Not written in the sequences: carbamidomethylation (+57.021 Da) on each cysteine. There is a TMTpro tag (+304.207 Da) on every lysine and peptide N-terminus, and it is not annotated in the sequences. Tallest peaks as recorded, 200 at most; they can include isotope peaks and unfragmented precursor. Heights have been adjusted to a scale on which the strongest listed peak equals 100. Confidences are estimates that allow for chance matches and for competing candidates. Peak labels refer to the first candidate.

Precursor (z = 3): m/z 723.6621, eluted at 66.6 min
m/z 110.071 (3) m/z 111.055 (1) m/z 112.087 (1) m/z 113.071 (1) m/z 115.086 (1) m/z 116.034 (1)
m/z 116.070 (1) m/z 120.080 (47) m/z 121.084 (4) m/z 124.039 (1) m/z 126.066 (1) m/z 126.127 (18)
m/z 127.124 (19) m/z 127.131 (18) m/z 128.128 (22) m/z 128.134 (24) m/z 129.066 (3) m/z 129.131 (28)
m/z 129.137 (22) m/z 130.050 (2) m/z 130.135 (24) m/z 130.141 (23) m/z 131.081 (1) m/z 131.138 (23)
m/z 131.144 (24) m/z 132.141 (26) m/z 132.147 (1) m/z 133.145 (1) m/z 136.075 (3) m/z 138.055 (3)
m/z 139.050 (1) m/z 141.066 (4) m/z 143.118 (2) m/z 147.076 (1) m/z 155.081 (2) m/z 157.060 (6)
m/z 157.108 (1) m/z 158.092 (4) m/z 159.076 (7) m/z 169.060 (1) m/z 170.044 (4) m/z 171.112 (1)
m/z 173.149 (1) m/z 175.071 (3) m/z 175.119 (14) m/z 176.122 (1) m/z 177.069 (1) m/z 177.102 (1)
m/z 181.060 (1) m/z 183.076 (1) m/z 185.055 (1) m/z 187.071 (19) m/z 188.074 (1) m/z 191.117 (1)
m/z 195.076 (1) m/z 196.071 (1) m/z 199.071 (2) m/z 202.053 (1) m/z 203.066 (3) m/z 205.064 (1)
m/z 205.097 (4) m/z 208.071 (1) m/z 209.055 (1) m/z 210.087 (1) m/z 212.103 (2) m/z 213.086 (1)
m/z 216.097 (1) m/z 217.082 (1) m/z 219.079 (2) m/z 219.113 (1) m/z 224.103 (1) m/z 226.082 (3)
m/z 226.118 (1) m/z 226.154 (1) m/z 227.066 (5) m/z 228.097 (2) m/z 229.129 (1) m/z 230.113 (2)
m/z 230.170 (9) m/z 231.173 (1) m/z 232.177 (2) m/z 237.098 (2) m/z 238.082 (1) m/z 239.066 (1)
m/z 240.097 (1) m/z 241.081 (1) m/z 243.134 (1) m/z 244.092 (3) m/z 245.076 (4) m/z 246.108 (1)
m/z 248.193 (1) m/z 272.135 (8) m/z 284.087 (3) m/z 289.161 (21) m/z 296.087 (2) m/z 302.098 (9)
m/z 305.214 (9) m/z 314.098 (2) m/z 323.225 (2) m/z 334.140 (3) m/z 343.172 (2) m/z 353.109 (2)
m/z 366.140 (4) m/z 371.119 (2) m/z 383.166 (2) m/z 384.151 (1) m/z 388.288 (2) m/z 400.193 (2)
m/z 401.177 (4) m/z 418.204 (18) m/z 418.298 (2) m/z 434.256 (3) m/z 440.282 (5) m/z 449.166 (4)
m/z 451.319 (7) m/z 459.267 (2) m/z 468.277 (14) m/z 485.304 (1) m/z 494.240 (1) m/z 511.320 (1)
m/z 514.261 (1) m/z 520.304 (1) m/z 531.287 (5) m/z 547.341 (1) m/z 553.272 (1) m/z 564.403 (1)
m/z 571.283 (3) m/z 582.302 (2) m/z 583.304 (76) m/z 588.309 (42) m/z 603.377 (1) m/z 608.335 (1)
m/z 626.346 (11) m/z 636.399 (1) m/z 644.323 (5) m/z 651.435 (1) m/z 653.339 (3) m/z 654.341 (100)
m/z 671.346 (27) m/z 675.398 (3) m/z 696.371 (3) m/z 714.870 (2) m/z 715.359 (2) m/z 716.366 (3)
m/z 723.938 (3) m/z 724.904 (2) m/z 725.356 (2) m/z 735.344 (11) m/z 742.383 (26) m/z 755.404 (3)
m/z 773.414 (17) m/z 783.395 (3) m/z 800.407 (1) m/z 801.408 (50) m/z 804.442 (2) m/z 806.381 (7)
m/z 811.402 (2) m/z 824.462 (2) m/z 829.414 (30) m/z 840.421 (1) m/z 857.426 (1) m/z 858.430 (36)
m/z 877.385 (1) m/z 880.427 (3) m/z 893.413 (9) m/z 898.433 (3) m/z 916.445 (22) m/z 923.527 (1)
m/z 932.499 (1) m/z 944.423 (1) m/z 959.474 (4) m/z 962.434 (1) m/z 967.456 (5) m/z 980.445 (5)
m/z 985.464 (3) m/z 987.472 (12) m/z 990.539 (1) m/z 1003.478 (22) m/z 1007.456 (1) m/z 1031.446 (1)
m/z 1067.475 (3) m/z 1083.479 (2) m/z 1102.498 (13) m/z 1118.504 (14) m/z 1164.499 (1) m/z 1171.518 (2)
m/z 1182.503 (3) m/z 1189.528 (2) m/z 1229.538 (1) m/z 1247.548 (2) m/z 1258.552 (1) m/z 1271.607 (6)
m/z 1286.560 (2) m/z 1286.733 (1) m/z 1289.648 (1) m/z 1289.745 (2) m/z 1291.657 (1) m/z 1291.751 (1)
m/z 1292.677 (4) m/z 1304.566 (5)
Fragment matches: 112.087 = imm. R-NH3, 120.080 = imm. F, 121.084 = imm. F M+1, 126.127 = tag reporter, 127.124 = tag reporter, 127.131 = tag reporter, 128.128 = tag reporter, 128.134 = tag reporter, 129.131 = tag reporter, 129.137 = tag reporter, 130.135 = tag reporter, 130.141 = tag reporter, 131.081 = int. SA-CO, 131.138 = tag reporter, 131.144 = tag reporter, 132.141 = tag reporter, 132.147 = tag reporter, 133.145 = tag reporter, 136.075 = imm. Y, 141.066 = int. SA-H2O, 143.118 = int. GI-CO, 147.076 = int. SS-CO, 157.060 = int. SS-H2O, 157.108 = y1-H2O, 158.092 = y1-NH3, 159.076 = int. SA, 171.112 = int. GI, 175.071 = int. SS, 175.119 = y1, 176.122 = y1 M+1, 177.069 = int. M[+15.9949]G-CO, 177.102 = int. FG-CO, 185.055 = int. DS-H2O, 187.071 = int. DA, 188.074 = int. DA M+1, 191.117 = int. AF-CO, 203.066 = int. DS, 205.064 = int. M[+15.9949]G, 205.097 = int. FG, 216.097 = int. EN-CO, 217.082 = int. ED-CO, 219.079 = int. AM[+15.9949], 219.113 = int. AF, 226.082 = int. EN-H2O, 227.066 = int. ED-H2O, 228.097 = int. SSA-H2O, 243.134 = int. IE, 244.092 = int. EN, 245.076 = int. ED, 246.108 = int. SSA, 272.135 = y2-NH3, 284.087 = int. GED-H2O, 289.161 = y2, 302.098 = int. GED, 305.214 = whole tag, 334.140 = int. DAF, 400.193 = y3-H2O, 401.177 = y3-NH3, 418.204 = y3, 440.282 = a1, 449.166 = int. FGED, 468.277 = b1, 514.261 = y4-NH3, 531.287 = y4, 571.283 = y5-NH3, 583.304 = b2, 588.309 = y5, 626.346 = a3, 654.341 = b3, 671.346 = y6-CH4SO, 735.344 = y6, 742.383 = y7-CH4SO, 773.414 = a4, 783.395 = b4-H2O, 801.408 = b4, 806.381 = y7, 829.414 = y8-CH4SO, 840.421 = b5-H2O, 858.430 = b5, 893.413 = y8, 916.445 = y9-CH4SO, 959.474 = a6, 962.434 = y9-H2O, 980.445 = y9, 987.472 = b6, 1003.478 = y10-CH4SO, 1067.475 = y10, 1102.498 = b7, 1118.504 = y11-CH4SO, 1164.499 = y11-H2O, 1171.518 = b8-H2O, 1182.503 = y11, 1189.528 = b8, 1247.548 = y12-CH4SO, 1258.552 = b9-H2O, 1304.566 = y13-CH4SO
Best match: YDAFGEDSSSAM[+15.9949]GIENR (99%)
Mods: oxidation on M12 | Formula: C84[13C]7H138N22[15N]2O35S | Precursor mass error: -0.4 ppm | Matched intensity: 85% | Bonds covered: 16 of 16 | Protein: Nucleolar protein 58 (Nop58, Q6DFW4) | Protein positions: 372-388 | Neutral mass: 2167.964 Da | Order not fixed by the main ion series: none

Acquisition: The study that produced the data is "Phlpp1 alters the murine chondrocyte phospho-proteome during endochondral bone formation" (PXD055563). The specimen is from Mus musculus. Sample details: material: chondrocytes; extract: total protein (unenriched); fraction: 01. Proteolysis was carried out with trypsin. Spectrometer: Orbitrap Fusion Lumos.